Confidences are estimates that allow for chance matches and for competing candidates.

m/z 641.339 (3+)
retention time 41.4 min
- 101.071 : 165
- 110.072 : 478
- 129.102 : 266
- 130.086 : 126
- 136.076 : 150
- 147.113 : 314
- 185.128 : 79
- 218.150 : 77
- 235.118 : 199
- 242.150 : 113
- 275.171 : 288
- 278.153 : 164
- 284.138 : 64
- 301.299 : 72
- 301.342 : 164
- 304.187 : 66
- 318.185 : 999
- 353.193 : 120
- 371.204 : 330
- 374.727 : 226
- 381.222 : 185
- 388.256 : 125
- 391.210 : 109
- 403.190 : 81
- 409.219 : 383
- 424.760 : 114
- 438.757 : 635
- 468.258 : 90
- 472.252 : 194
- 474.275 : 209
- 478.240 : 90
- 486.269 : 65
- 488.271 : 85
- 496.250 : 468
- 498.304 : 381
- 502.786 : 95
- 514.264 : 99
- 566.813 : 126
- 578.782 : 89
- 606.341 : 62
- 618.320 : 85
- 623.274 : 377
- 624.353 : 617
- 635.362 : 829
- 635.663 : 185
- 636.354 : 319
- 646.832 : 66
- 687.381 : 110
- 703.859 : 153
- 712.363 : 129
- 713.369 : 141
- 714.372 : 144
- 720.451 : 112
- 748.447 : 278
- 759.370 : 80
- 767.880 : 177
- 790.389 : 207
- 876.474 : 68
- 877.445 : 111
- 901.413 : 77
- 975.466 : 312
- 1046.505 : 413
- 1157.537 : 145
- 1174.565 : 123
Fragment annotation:
147.113 y1 +K
218.150 y2 +A
275.171 y3 +G
388.256 y4 +I
687.381 y7 +GNQ
790.389 y8 +C
975.466 y10 +GQ
1046.505 y11 +A
1174.565 y12 +Q
498.304 b4
635.362 b5 +H
318.185 b5++
748.447 b6 +I
374.727 b6++
438.757 b7++ +Q
474.275 b8++ +A
502.786 b9++ +G
566.813 b10++ +Q
618.320 b11++ +C
646.832 b12++ +G
703.859 b13++ +N
767.880 b14++ +Q
129.102 y1-H2O
130.086 y1-NH3
901.413 y9-NH3
1157.537 y12-NH3
381.222 b3-H2O
759.370 b14-NH3++
720.451 a6
635.663 precursor-NH3+++
242.150 internal IQ
101.071 Imm-Q
110.072 Imm-H
Peptide matches:
- REIVHIQAGQCGNQIGAK (prob. 50%)
- REIVHLQAGQCGNQIGAK (prob. 50%)

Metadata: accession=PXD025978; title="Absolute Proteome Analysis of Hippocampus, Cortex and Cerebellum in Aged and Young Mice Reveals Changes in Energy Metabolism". Species of origin: Mus musculus. The sample: strain: C57BL/10J; extract: SDS lysate, MED FASP LysC and trypsin digest. Digestion of the proteins employed trypsin. The measurements used Q Exactive HF as the mass spectrometer and HCD for fragmentation.